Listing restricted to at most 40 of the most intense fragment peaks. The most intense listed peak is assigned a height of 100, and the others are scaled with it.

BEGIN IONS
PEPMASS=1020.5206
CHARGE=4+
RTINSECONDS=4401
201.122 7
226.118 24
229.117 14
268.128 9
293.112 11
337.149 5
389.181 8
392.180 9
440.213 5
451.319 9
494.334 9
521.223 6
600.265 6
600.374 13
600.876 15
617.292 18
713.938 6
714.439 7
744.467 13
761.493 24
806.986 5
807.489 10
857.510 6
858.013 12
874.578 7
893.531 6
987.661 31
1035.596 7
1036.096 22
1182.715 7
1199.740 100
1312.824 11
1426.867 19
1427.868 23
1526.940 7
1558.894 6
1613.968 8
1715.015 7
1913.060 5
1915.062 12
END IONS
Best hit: VEYELSEEGDEPQYLDLPSTATSVNIPDLLPGRK(tmtpro) - fairly confident
Molecular formula: C174[13C]7H285N41[15N]2O63 | Calculated monoisotopic mass: 4078.0595 Da | Mass error: -1.5 ppm | Matched intensity: 81% | Bond coverage: 13 of 33 | Source protein: Fibronectin (FN1, P02751) | Precursor neutral mass: 4078.053 Da | Stretches of unproven order: V1-E2, L5-L17, P18-A21, S23-V24, P27-D28, P31-R33
Identified fragments: 201.122 a2, 226.118 int(PQ), 229.117 b2, 293.112 int(EY), 389.181 int(PQY), 392.180 b3, 440.213 int(NIPD), 451.319 y1, 494.334 y6 2+, 521.223 b4, 600.374 y8 2+, 600.876 y8 2+ isotope, 617.292 int(PQYLD), 713.938 y10 2+, 714.439 y10 2+ isotope, 744.467 y4-NH3, 761.493 y4, 806.986 y12 2+, 857.510 y13 2+, 858.013 y13 2+ isotope, 874.578 y5, 987.661 y6, 1035.596 y17 2+, 1182.715 y8-NH3, 1199.740 y8, 1312.824 y9, 1426.867 y10, 1427.868 y10 isotope

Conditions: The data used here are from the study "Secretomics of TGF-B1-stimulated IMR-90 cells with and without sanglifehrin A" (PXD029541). Sample origin: Homo sapiens. The study asks whether the natural product sanglifehrin A, which targets the collagen chaperone cyclophilin B, reduces collagen secretion by activated myofibroblasts. The secreted proteins of TGF-beta1-stimulated IMR-90 lung fibroblasts, with and without sanglifehrin A, were profiled by TMT-labelled quantitative proteomics. Each run holds a fraction of one multiplexed pool. Sample details: strain: IMR-90; material: lung fibroblast culture supernatant (secretome); method: TMT multiplexed, Orbitrap Fusion Lumos; extract: tryptic peptides. enzyme=trypsin.